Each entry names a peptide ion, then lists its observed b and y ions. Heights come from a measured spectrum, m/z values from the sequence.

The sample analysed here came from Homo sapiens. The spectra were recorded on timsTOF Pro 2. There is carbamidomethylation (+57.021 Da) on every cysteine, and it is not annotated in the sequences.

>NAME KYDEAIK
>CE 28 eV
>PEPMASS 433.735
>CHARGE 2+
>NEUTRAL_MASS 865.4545
1. 260.197 <36> <y2>
2. 292.166 <27> <b2>
3. 331.234 <24> <y3>
4. 407.193 <38> <b3>
5. 460.277 <55> <y4>
6. 536.235 <50> <b4>
7. 575.304 <93> <y5>
8. 607.272 <52> <b5>
9. 720.356 <19> <b6>
10. 738.367 <100> <y6>

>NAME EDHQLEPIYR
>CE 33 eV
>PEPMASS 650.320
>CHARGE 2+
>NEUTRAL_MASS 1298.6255
1. 382.136 <44> <b3>
2. 510.194 <51> <b4>
3. 548.319 <100> <y4>
4. 790.446 <53> <y6>
5. 918.504 <64> <y7>

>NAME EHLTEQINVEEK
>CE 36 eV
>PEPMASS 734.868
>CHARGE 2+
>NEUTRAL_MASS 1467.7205
1. 267.109 <65> <b2>
2. 276.155 <35> <y2>
3. 380.193 <100> <b3>
4. 405.198 <47> <y3>
5. 481.241 <26> <b4>
6. 504.266 <95> <y4>
7. 610.283 <36> <b5>
8. 618.309 <38> <y5>
9. 731.393 <14> <y6>
10. 965.469 <52> <b8>
11. 988.495 <48> <y8>

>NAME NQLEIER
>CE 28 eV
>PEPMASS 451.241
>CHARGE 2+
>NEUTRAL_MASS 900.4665
1. 243.109 <4> <b2>
2. 304.162 <19> <y2>
3. 356.193 <29> <b3>
4. 417.246 <38> <y3>
5. 485.235 <13> <b4>
6. 546.288 <97> <y4>
7. 659.372 <100> <y5>
8. 787.431 <18> <y6>

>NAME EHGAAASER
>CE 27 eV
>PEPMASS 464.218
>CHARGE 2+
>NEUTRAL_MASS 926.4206
1. 267.109 <17> <b2>
2. 304.162 <15> <y2>
3. 324.130 <100> <b3>
4. 395.167 <39> <b4>
5. 462.231 <15> <y4>
6. 533.268 <67> <y5>
7. 604.305 <77> <y6>
8. 661.326 <92> <y7>

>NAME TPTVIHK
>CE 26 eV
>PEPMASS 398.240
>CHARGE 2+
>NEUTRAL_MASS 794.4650
1. 199.108 <6> <b2>
2. 284.172 <33> <y2>
3. 300.155 <6> <b3>
4. 397.256 <41> <y3>
5. 399.224 <10> <b4>
6. 496.324 <32> <y4>
7. 512.308 <10> <b5>
8. 597.372 <100> <y5>
9. 649.367 <2> <b6>
10. 694.425 <31> <y6>

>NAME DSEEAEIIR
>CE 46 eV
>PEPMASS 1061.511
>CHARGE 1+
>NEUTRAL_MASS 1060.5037
1. 401.287 <100> <y3>
2. 532.189 <68> <b5>
3. 730.409 <54> <y6>
4. 774.315 <59> <b7>
5. 887.399 <100> <b8>
6. 946.484 <27> <y8>

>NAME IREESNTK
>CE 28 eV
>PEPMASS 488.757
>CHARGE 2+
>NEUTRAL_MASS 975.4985
1. 248.160 <56> <y2>
2. 362.203 <40> <y3>
3. 399.235 <52> <b3>
4. 449.235 <49> <y4>
5. 528.278 <25> <b4>
6. 578.278 <13> <y5>
7. 615.310 <78> <b5>
8. 707.321 <24> <y6>
9. 729.353 <100> <b6>
10. 830.400 <44> <b7>

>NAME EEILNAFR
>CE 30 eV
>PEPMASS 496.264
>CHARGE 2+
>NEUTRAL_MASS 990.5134
1. 259.092 <45> <b2>
2. 322.187 <18> <y2>
3. 372.177 <10> <b3>
4. 393.224 <13> <y3>
5. 507.267 <79> <y4>
6. 620.352 <100> <y5>
7. 733.436 <32> <y6>
8. 862.478 <19> <y7>